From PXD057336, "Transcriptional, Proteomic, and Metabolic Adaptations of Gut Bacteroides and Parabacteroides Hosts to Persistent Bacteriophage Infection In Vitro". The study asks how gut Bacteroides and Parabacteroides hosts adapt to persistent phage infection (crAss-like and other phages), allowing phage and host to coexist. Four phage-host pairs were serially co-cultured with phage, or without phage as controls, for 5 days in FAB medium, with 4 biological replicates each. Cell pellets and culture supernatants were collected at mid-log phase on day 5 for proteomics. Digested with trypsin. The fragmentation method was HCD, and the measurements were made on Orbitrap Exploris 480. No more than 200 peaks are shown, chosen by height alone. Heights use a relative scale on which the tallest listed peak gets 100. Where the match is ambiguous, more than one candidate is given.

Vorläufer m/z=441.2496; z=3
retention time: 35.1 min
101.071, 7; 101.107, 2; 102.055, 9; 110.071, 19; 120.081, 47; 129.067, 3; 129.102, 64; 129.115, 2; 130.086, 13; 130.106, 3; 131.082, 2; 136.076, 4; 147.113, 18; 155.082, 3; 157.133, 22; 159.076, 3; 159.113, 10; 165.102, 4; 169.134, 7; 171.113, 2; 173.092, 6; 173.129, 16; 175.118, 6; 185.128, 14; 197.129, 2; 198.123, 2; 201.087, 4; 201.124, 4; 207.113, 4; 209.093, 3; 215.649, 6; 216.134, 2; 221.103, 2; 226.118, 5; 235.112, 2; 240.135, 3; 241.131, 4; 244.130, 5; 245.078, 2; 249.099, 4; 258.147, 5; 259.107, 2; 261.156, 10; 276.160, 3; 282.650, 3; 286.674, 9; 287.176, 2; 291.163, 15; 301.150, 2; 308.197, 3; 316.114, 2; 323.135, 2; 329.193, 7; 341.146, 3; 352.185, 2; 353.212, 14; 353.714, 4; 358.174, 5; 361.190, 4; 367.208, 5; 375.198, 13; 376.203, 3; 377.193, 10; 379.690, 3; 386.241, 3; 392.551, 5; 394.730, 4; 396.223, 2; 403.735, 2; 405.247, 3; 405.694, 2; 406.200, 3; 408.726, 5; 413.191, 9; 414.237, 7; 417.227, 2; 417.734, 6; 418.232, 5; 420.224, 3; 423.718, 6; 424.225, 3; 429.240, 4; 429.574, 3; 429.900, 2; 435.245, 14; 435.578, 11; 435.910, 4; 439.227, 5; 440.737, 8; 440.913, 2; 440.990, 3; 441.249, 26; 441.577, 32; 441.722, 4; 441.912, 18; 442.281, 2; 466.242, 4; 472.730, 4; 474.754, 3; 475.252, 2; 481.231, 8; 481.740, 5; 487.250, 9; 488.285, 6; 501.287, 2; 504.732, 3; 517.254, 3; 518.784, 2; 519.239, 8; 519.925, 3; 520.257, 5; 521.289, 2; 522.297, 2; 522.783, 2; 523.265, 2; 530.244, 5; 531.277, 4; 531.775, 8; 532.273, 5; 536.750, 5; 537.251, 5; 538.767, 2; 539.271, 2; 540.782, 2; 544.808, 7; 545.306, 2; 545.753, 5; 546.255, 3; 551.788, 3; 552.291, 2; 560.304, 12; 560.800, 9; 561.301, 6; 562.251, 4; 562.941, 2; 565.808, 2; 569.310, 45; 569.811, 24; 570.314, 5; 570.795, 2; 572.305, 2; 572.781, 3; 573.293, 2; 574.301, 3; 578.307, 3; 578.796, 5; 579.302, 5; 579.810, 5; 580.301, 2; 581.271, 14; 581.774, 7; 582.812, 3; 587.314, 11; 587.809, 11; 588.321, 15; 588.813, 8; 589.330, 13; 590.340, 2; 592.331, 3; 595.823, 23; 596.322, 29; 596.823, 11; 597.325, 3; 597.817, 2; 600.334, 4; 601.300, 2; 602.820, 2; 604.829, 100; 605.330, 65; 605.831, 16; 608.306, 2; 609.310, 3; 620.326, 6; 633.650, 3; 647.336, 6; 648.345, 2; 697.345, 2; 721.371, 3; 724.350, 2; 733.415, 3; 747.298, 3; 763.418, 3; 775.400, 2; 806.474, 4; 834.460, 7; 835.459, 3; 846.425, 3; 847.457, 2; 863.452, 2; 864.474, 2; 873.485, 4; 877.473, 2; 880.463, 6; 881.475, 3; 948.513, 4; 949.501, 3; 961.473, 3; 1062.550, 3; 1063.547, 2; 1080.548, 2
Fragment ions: y1 +K (147.113), y2 +N (261.156), y2++ (131.082), y3 +N (375.198), y4 +I (488.285), y8 (880.463), y9++ +R (518.784), y10++ +T (569.310), y11++ +A (604.829), b2 +IA (185.128), b7 (733.415), b7++ (367.208), b8 +T (834.460), b8++ (417.734), b11++ +INN (588.321), y1-H2O (129.102), y1-NH3 (130.086), y2-NH3 (244.130), y3-NH3 (358.174), y5-NH3 (572.305), y10-H2O++ (560.304), y11-H2O++ (595.823), b8-H2O++ (408.726), b10-NH3++ (522.783), a2 (157.133), prec-H2O+++ (435.245), prec+++ (441.249), int PG (155.082), int AT (173.092), int ATR (329.193), int HTIN (466.242), imm(K) (101.107), imm(H) (110.071), imm(R) (129.115), y1-H2O isotope (130.106), y3 isotope (376.203), b8++ isotope (418.232), prec-H2O+++ isotope (435.578), prec-H2O+++ 2nd isotope (435.910), y10++ isotope (569.811), y10++ 2nd isotope (570.314), y11-H2O++ isotope (596.322), y11-H2O++ 2nd isotope (596.823), y11-H2O++ 3rd isotope (597.325), y11++ isotope (605.330), y11++ 2nd isotope (605.831), b8 isotope (835.459)
ID: IATRPGHTINNK
How sure: 0.99
Elemental formula: C56H96N20O17 | Theoretical neutral mass: 1320.7262 Da | Error: +0.6 ppm | Explained intensity: 48% | Bond coverage: 9 of 11 | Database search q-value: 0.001 | Order taken from the database: P5-H7